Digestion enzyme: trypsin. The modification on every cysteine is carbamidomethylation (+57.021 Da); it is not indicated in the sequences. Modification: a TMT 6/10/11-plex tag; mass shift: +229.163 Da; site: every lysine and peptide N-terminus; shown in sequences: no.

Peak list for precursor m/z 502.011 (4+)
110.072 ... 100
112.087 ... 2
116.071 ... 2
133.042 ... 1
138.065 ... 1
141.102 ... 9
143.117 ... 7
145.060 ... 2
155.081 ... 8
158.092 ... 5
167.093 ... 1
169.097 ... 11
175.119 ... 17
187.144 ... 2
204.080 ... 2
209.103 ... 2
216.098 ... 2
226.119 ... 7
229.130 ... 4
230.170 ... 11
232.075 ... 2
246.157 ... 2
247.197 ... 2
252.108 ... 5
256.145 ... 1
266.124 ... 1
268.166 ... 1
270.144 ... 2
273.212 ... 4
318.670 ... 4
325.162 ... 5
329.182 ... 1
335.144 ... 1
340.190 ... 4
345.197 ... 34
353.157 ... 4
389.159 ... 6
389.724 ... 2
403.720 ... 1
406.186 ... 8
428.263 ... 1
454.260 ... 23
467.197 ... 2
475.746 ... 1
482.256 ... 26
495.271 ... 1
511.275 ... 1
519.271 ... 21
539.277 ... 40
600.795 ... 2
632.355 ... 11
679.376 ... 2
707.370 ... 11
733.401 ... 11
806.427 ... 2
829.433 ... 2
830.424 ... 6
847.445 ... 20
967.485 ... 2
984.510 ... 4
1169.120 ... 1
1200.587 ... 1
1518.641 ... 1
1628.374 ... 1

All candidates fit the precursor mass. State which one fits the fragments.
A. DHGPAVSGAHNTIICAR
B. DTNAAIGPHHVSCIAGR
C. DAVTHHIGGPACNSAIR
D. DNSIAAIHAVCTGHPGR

Select A (DHGPAVSGAHNTIICAR). Matching the b and y ions to the spectrum gives 18 for A, 2 for B, 2 for C and 2 for D.

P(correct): 0.99
Marked peaks:
175.119: y1
246.157: y2
406.186: y3
519.271: y4
632.355: y5
733.401: y6
847.445: y7
984.510: y8
345.197: b1
482.256: b2
539.277: b3
270.144: b3++
318.670: b4++
707.370: b5
806.427: b6
403.720: b6++
475.746: b8++
511.275: b9++
158.092: y1-NH3
229.130: y2-NH3
389.159: y3-NH3
829.433: y7-H2O
830.424: y7-NH3
967.485: y8-NH3
454.260: a2
679.376: a5
141.102: internal-PA-CO
145.060: internal-SG
155.081: internal-GP
169.097: internal-PA
204.080: internal-CA-CO
209.103: internal-AH
216.098: internal-NT
226.119: internal-GPA
232.075: internal-CA
252.108: internal-HN
266.124: internal-GAH
268.166: internal-PAV
329.182: internal-NTI
335.144: internal-HNT-H2O
353.157: internal-HNT
110.072: H immonium
112.087: R-NH3 immonium
133.042: C(cam) immonium
230.170: cleaved tag